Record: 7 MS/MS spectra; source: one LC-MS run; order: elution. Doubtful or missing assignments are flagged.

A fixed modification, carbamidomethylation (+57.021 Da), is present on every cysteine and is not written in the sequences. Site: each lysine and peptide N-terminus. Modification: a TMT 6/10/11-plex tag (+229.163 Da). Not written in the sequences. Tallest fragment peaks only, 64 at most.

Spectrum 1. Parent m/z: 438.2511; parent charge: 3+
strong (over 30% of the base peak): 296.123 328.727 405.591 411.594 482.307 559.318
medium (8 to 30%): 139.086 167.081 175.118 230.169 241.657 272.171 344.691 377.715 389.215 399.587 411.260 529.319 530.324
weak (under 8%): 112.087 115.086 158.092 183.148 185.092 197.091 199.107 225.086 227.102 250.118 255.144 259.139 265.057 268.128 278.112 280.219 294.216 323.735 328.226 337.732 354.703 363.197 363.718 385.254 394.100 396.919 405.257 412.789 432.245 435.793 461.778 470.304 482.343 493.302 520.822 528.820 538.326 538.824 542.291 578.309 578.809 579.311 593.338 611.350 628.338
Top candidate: KS[Phospho]PVSTR (confidence 80%) or other (confidence 20%)
Assigned peaks:
  112.087 immonium R-NH3
  158.092 y1-NH3
  175.118 y1
  230.169 intact tag
  259.139 y2-NH3
  294.216 b1²⁺
  328.727 b2-H3PO4²⁺
  363.197 y3
  377.715 b2²⁺
  405.591 parent-H3PO4³⁺
  432.245 parent-H2O³⁺
  470.304 b5-H3PO4²⁺
  520.822 b6-H3PO4²⁺
  542.291 y5-NH3
  559.318 y5
  628.338 y6-H3PO4

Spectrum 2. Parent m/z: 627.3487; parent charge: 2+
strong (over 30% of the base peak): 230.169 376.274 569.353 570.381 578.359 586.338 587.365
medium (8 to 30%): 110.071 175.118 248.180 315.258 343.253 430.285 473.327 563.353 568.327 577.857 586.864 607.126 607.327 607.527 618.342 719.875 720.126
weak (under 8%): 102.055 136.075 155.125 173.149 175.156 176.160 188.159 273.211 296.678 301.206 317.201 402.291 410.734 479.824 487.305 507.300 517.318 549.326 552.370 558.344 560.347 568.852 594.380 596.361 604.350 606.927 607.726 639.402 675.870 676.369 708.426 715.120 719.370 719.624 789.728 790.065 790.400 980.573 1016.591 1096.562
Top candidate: LSSS[Phospho]PPK (confidence 80%) or other (confidence 20%)
Assigned peaks:
  230.169 intact tag
  315.258 a1
  343.253 b1
  376.274 y1
  402.291 a2
  430.285 b2
  473.327 y2
  517.318 b3
  552.370 y3-H2O
  570.381 y3
  578.359 parent-H3PO4²⁺
  586.338 b4-H3PO4
  618.342 parent-H2O²⁺
  639.402 y4-H3PO4
  719.370 y4-H2O

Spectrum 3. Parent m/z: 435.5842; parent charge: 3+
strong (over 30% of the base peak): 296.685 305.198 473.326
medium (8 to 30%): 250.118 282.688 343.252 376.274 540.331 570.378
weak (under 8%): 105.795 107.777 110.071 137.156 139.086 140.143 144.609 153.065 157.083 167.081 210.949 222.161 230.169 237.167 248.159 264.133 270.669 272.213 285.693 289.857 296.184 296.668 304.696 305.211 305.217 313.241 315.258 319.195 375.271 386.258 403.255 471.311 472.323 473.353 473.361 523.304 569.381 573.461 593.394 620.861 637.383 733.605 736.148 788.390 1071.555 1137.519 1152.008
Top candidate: IQS[Phospho]PPPK (confidence 90%)
Assigned peaks:
  230.169 intact tag
  237.167 y2²⁺
  285.693 y3²⁺
  315.258 a1
  343.252 b1
  376.274 y1
  471.311 b2
  473.326 y2
  540.331 b3-H3PO4
  570.378 y3
  637.383 b4-H3PO4

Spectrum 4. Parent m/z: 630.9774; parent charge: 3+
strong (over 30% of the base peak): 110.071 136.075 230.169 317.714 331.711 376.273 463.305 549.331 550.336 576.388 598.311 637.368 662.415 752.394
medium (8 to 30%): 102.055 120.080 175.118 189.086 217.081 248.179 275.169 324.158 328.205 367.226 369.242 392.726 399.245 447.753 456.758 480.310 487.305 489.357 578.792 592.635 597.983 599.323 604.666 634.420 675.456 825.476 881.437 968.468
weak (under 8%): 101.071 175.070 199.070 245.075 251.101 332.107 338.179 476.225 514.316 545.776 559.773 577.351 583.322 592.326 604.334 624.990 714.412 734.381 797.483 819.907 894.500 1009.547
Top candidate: HLS[Phospho]IYSEDSSSK (confidence 99%)
Assigned peaks:
  102.055 immonium E
  110.071 immonium H
  136.075 immonium Y
  175.070 internal-SS
  189.086 internal-SE-CO
  199.070 internal-SE-H2O
  217.081 internal-SE
  230.169 intact tag
  245.075 internal-ED
  251.101 internal-YS
  275.169 b3-H3PO4²⁺
  324.158 b3²⁺
  331.711 b4-H3PO4²⁺
  332.107 internal-SED
  367.226 b1
  376.273 y1
  456.758 b6-H3PO4²⁺
  463.305 y2
  476.225 y7-NH3²⁺
  480.310 b2
  549.331 b3-H3PO4
  550.336 y3
  578.792 b8-H3PO4²⁺
  598.311 parent-H3PO4³⁺
  637.368 y4
  662.415 b4-H3PO4
  734.381 y5-H2O
  752.394 y5
  825.476 b5-H3PO4
  881.437 y6
  968.468 y7

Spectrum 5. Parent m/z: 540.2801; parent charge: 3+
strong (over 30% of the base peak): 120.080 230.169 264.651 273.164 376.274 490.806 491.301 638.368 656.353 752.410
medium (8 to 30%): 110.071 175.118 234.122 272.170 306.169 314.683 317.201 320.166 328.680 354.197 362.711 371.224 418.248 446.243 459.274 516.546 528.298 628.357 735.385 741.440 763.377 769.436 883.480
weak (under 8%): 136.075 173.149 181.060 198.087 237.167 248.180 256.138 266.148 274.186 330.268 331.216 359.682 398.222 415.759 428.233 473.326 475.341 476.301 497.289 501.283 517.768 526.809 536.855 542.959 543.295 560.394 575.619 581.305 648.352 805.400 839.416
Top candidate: TQS[Phospho]QINFDK (confidence 99%)
Assigned peaks:
  120.080 immonium F
  230.169 intact tag
  331.216 b1
  376.274 y1
  459.274 b2
  491.301 y2
  528.298 b3-H3PO4
  638.368 y3
  656.353 b4-H3PO4
  735.385 y4-NH3
  752.410 y4
  769.436 b5-H3PO4
  883.480 b6-H3PO4

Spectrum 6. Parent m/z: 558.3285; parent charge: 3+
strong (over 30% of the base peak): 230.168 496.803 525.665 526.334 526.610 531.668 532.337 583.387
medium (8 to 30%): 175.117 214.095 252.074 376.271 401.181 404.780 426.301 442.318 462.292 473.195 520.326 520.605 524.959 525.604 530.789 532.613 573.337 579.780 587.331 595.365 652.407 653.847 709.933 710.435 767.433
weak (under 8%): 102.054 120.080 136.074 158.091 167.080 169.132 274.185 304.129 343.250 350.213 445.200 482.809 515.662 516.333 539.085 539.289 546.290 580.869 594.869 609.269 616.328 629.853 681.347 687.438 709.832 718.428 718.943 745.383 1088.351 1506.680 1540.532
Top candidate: IVPLRDS[Phospho]PVIVR (confidence 98%)
Assigned peaks:
  158.091 y1-NH3
  175.117 y1
  230.168 intact tag
  274.185 y2
  343.250 b1
  404.780 b5²⁺
  442.318 b2
  462.292 b6²⁺
  496.803 b7-H3PO4²⁺
  525.665 parent-H3PO4³⁺
  583.387 y5
  616.328 y10²⁺
  652.407 y6-H3PO4
  767.433 y7-H3PO4

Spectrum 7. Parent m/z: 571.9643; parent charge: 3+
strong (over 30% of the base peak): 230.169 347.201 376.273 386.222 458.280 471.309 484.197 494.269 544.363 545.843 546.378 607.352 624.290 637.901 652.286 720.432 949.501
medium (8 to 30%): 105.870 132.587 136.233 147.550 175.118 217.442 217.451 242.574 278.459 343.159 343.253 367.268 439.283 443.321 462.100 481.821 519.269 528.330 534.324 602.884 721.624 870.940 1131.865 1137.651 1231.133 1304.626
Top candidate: SS[Phospho]PALGGDLLFATR (confidence 85%) or S[Phospho]SPALGGDLLFATR (confidence 10%)
The doubt is over which residue is modified.
Assigned peaks for the leading candidate:
  175.118 y1
  230.169 intact tag
  343.159 internal-LGGD
  347.201 y3
  386.222 b2-H3PO4
  484.197 b2
  494.269 y4
  607.352 y5
  624.290 a4
  652.286 b4
  720.432 y6
  949.501 y9

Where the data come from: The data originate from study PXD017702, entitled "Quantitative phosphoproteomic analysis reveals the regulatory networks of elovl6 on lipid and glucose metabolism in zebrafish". Derived from Danio rerio. Conditions of this sample: material: liver; extract: IMAC phosphopeptide enrichment; tmt mix: wild type and elovl6 knockout livers. Digestion of the proteins employed trypsin. How were the spectra acquired? On Q Exactive Plus, using HCD.